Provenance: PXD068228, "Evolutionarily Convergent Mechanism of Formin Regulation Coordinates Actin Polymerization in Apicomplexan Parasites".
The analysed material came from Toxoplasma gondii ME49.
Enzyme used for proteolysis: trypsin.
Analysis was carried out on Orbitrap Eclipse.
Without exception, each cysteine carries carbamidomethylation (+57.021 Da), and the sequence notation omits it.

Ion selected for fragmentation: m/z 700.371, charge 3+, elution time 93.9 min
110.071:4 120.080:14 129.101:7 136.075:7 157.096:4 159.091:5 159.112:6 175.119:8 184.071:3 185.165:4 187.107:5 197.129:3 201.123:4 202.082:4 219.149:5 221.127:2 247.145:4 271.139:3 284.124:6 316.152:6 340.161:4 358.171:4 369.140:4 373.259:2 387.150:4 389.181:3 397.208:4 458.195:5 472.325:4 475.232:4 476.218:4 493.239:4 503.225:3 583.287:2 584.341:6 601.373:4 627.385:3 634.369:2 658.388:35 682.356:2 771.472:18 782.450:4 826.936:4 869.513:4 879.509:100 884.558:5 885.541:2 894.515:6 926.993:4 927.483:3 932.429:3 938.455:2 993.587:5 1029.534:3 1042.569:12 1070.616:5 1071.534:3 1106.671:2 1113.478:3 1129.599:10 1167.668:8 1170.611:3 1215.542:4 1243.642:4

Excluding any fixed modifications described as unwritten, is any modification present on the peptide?
Negative.

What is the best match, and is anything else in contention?
SVELSEGETPGELIGEVVVR
Match confidence: 0.90
Next best: none found

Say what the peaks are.
| m/z | ion |
|---|---|
| 175.12 | y1 |
| 373.26 | y3 |
| 472.33 | y4 |
| 601.37 | y5 |
| 658.39 | y6 |
| 771.47 | y7 |
| 884.56 | y8 |
| 1070.62 | y10 |
| 1167.67 | y11 |
| 584.34 | y11^2 |
| 187.11 | b2 |
| 316.15 | b3 |
| 932.43 | b9 |
| 1215.54 | b12 |
| 826.94 | y16-18^2 |
| 159.11 | a2 |
| 284.12 | int(PGE) |
| 397.21 | int(PGEL) |

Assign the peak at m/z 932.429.
Identity of m/z 932.429: b9 - the first 9 residues (SVELSEGET), charge 1+.

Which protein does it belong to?
Bacterial alpha-2-macroglobulin MG10 domain-containing protein (TGME49_215910, A0A125YHY7), residues 1952 to 1971.

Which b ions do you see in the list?
b2, b3, b9 and b12.